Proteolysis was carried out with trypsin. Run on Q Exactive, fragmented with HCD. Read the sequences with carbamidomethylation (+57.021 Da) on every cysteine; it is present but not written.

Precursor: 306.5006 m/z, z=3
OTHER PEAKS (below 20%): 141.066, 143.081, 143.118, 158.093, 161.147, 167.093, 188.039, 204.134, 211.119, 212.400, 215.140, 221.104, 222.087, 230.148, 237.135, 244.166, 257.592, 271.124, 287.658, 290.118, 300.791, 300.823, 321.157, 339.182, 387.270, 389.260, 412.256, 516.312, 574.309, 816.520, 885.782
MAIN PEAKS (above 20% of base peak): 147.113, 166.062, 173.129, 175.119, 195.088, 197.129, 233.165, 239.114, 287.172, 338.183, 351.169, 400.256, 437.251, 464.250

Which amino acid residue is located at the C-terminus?
R, arginine.

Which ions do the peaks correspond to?
y1-NH3 158.093
y1 175.119
a2 215.140
y4^2 287.658
precursor-NH3^3 300.823
y2-NH3 321.157
y2 338.183
y3 437.251
y4 574.309

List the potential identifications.
ELTHVYR - confident

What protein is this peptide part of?
Oxysterol-binding protein (Osbp, D4A9D8), residues 780 to 786.